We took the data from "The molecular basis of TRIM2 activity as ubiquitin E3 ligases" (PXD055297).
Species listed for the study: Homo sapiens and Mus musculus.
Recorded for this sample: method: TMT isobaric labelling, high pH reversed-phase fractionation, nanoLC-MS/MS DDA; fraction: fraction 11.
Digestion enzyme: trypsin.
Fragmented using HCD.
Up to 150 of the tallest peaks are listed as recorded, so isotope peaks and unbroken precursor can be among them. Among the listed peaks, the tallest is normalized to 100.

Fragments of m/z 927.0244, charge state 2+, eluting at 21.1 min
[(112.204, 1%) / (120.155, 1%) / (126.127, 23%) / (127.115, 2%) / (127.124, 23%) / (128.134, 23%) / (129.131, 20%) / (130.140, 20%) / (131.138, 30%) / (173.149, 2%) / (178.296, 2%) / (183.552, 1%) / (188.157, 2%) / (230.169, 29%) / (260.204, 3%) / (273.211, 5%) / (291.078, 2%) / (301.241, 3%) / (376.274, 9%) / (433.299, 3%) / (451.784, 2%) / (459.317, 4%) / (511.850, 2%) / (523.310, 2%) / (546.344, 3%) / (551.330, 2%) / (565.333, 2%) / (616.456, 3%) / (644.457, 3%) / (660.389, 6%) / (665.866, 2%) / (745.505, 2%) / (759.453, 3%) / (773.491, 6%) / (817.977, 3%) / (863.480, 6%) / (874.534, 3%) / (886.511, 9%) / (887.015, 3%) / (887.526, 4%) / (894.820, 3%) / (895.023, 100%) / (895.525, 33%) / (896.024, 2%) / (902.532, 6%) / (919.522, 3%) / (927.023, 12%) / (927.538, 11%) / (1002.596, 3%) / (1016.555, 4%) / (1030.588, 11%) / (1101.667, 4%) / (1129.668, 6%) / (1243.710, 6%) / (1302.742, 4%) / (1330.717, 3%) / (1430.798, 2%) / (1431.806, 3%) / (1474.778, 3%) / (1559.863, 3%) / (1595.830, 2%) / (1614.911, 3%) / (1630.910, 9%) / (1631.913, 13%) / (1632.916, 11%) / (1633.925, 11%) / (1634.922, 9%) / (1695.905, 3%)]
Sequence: [TMT6plex]-GK[TMT6plex]EEQVNSM[Oxidation]K[TMT6plex] (confidence 0.99)
PTMs: a TMT 6/10/11-plex tag on the N-terminus, a TMT 6/10/11-plex tag on K2, oxidation on M9 and a TMT 6/10/11-plex tag on K10
Calculated mass: 1852.0333 Da
Explained intensity: 73%
Bond coverage: 8 of 9
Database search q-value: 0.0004
Order not fixed by the main ion series: G1-K2
Peak assignments: y1 = 376.274, y2 = 523.310, b2 = 644.457, b3 = 773.491, b4 = 902.532, b5 = 1030.588, b6 = 1129.668, b6++ = 565.333, b7 = 1243.710, b8 = 1330.717, b8++ = 665.866, y3-CH4SO = 546.344, y4-CH4SO = 660.389, y5-CH4SO = 759.453, y7-CH4SO = 1016.555, a2 = 616.456, a3 = 745.505, a4 = 874.534, a5 = 1002.596, a6 = 1101.667, a8 = 1302.742, p-CH4SO++ = 895.023, p++ = 927.023, cleaved tag = 230.169, tag reporter = 126.127, tag reporter = 127.124, tag reporter = 128.134, tag reporter = 129.131, tag reporter = 130.140, tag reporter = 131.138, p-CH4SO++ M+1 = 895.525, p-CH4SO++ M+2 = 896.024